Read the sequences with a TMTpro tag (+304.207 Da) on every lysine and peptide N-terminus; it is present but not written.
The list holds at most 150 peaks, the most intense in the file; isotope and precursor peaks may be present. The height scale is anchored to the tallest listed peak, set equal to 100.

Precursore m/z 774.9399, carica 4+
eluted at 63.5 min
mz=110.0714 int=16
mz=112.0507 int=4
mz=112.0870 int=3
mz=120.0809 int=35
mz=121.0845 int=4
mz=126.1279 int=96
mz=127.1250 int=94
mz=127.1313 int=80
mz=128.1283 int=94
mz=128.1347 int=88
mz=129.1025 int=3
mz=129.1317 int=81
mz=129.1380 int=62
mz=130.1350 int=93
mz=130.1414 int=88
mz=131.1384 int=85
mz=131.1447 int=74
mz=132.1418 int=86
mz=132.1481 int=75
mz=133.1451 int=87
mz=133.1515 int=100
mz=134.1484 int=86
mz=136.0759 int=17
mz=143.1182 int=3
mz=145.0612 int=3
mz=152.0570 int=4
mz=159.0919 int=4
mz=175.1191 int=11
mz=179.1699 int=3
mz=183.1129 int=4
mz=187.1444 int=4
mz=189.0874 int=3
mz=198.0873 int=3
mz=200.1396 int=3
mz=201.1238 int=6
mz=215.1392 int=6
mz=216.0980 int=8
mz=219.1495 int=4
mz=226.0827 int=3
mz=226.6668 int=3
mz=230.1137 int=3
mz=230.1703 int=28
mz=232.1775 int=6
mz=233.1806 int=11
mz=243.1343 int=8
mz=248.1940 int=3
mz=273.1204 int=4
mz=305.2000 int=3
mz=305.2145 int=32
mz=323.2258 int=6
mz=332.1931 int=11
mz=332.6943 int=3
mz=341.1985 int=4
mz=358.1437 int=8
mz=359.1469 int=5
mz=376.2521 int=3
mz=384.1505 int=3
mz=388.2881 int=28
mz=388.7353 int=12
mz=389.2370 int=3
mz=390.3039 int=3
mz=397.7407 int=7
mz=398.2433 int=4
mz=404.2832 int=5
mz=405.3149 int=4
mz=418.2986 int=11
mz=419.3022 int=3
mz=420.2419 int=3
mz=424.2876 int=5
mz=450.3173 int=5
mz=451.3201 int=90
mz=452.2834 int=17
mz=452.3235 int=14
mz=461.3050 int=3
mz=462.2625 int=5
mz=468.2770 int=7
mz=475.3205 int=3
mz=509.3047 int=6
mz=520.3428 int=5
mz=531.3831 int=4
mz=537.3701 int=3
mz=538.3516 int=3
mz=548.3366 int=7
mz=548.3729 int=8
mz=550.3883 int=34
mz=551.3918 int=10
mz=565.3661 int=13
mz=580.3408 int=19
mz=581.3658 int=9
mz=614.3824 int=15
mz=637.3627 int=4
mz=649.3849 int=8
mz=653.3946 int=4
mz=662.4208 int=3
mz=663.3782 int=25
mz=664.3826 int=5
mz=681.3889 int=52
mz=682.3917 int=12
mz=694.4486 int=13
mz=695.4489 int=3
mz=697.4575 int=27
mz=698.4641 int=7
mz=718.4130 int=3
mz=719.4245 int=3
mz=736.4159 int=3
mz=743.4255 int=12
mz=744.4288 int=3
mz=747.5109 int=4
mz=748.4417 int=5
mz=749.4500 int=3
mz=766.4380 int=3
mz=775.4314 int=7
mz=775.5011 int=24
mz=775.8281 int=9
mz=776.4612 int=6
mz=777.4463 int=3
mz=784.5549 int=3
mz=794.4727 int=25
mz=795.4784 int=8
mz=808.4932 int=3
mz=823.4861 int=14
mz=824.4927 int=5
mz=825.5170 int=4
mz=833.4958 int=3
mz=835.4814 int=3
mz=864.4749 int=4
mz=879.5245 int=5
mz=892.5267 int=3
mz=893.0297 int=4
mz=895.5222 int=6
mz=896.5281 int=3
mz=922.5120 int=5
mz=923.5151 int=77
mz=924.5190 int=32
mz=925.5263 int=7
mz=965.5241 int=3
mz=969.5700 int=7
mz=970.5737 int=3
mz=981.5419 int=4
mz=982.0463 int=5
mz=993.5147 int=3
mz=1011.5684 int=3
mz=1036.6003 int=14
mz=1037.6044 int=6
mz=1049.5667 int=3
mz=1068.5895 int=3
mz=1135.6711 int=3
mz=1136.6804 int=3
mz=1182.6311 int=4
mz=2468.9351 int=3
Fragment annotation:
120.0809,immonium F
121.0845,immonium F M+1
126.1279,reporter ion
127.1250,reporter ion
127.1313,reporter ion
128.1283,reporter ion
128.1347,reporter ion
129.1317,reporter ion
129.1380,reporter ion
130.1350,reporter ion
130.1414,reporter ion
131.1384,reporter ion
131.1447,reporter ion
132.1418,reporter ion
132.1481,reporter ion
133.1451,reporter ion
133.1515,reporter ion
134.1484,reporter ion
145.0612,internal GS
183.1129,internal VT-H2O
187.1444,internal TL-CO
198.0873,internal SQ-H2O
201.1238,internal VT
215.1392,internal TL
216.0980,internal SQ
230.1137,internal GAT
243.1343,internal LE
273.1204,internal GSQ
305.2145,cleaved tag
424.2876,a1
451.3201,y1
452.2834,b1
452.3235,y1 M+1
509.3047,b2
520.3428,internal KS
548.3366,internal DK
550.3883,y2
551.3918,y2 M+1
580.3408,b3
649.3849,internal TDK
653.3946,a4
663.3782,b4-H2O
664.3826,b4-H2O M+1
681.3889,b4
682.3917,b4 M+1
697.4575,y3
698.4641,y3 M+1
736.4159,internal TDKS
777.4463,internal KSQE
794.4727,b5
795.4784,b5 M+1
808.4932,y4-NH3
825.5170,y4
892.5267,b11^2
893.0297,b11^2 M+1
895.5222,y5-NH3
896.5281,y5-NH3 M+1
922.5120,y11-NH3^2
923.5151,b6
924.5190,b6 M+1
925.5263,b6 M+2
969.5700,y6
970.5737,y6 M+1
981.5419,y12^2
982.0463,y12^2 M+1
1036.6003,b7
1037.6044,b7 M+1
1135.6711,b8
1136.6804,b8 M+1
ID: FGATLEIVTDKSQEGSQFVK 0.99
PTMs: only the fixed ones
Error: -0.6 ppm
Cleavages seen: 14 of 19
Protein match: Eukaryotic peptide chain release factor subunit 1 (ETF1, P62495)
Observed mass: 3095.730 Da

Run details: This one is from Homo sapiens. Sample conditions: strain: LNCaP; material: nuclear lysate. Digestion protease: trypsin. MS2 spectra: HCD, acquired on Orbitrap Exploris 480.